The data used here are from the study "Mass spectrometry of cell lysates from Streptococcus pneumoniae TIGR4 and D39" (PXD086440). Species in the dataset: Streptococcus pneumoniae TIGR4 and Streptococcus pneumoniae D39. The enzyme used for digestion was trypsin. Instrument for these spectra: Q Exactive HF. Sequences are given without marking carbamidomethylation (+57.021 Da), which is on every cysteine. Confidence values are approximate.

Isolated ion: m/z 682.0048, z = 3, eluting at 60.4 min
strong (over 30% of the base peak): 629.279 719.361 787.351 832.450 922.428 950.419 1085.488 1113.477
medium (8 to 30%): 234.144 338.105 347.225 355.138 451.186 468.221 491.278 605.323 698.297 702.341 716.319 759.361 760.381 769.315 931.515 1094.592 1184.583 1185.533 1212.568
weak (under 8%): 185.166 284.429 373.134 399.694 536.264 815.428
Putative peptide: VREEDSAYYVLNNGSISK [very strong]
Modifications: none | Monoisotopic mass: 2042.9909 Da | Precursor mass error: +0.8 ppm | Matched intensity: 83% | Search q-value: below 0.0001 | Protein match: Arginine repressor (argR, A0A0H2ZPQ5) | Position in protein: 54-71 | Measured neutral mass: 2042.993 Da | Stretches of unproven order: V1-D5, G14-S15, S17-K18
Fragment ions:
- 950.419: b_8
- 787.351: b_7
- 1113.477: b_9
- 832.450: y_8
- 922.428: a_8
- 719.361: y_7
- 629.279: b_5
- 1085.488: a_9
- 234.144: y_2
- 759.361: a_7
- 605.323: y_6
- 931.515: y_9
- 1212.568: b_10
- 491.278: y_5
- 347.225: y_3
- 702.341: y_7-NH3
- 716.319: b_6
- 698.297: b_6-H2O
- 1094.592: y_10
- 815.428: y_8-NH3